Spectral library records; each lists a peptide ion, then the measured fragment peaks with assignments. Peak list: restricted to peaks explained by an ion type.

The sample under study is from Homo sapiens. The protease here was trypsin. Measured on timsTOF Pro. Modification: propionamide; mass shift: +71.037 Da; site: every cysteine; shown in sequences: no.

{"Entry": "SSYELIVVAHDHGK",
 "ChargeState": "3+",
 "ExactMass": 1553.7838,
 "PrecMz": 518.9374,
 "peaks": [[265.118, 15, "YE-CO internal"], [293.114, 23, "YE internal"], [341.199, 15, "y3"], [406.199, 36, "YEL internal"], [423.203, 8, "VAHD internal"], [449.171, 7, "b4-H2O"], [455.291, 6, "ELIV internal"], [456.224, 22, "y4"], [461.192, 5, "AHDH internal"], [544.817, 20, "y10^2"], [545.319, 23, "y10^2 iso1"], [575.272, 10, "y5-H2O"], [580.264, 5, "b5"], [593.280, 40, "y5"], [600.335, 27, "y11-H2O^2"], [664.317, 85, "y6"], [734.392, 6, "y13^2"], [745.378, 12, "y7-H2O"], [763.382, 100, "y7"], [862.454, 67, "y8"], [975.542, 66, "y9"], [1071.612, 11, "y10-NH3"], [1088.614, 17, "y10"], [1217.668, 58, "y11"]]}
Estimated confidence: 99%

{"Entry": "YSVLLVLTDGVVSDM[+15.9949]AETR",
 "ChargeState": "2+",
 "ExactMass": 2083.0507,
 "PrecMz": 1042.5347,
 "peaks": [[332.161, 20, "b3-H2O"], [350.171, 34, "b3"], [413.279, 31, "SVLL internal"], [445.250, 32, "b4-H2O"], [463.259, 31, "b4"], [476.244, 16, "y4"], [558.329, 20, "b5-H2O"], [559.281, 22, "y5-CH4SO"], [576.341, 36, "b5"], [657.391, 41, "b6-H2O"], [675.411, 100, "b6"], [825.343, 24, "y7"], [871.525, 15, "b8-H2O"], [924.410, 56, "y8"], [1023.495, 19, "y9"], [1080.484, 49, "y10"], [1131.537, 18, "y11-CH4SO"], [1195.530, 73, "y11"], [1278.561, 18, "y12-H2O"], [1296.573, 90, "y12"], [1409.667, 51, "y13"], [1508.706, 16, "y14"]]}
Estimated confidence: 99%

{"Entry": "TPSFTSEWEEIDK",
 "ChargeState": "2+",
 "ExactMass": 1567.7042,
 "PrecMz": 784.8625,
 "peaks": [[262.138, 3, "y2"], [375.224, 8, "y3"], [405.214, 3, "a4"], [415.199, 7, "b4-H2O"], [433.215, 3, "b4"], [676.805, 4, "y11-H2O^2"], [685.816, 3, "y11^2"], [732.333, 6, "b7-H2O"], [819.389, 16, "y6"], [948.431, 5, "y7"], [1035.464, 21, "y8"], [1136.507, 16, "y9"], [1194.498, 4, "b10"], [1353.608, 7, "y11-NH3"], [1370.606, 16, "y11"], [1467.671, 27, "y12"], [1568.715, 100, "parent"]]}
Estimated confidence: 99%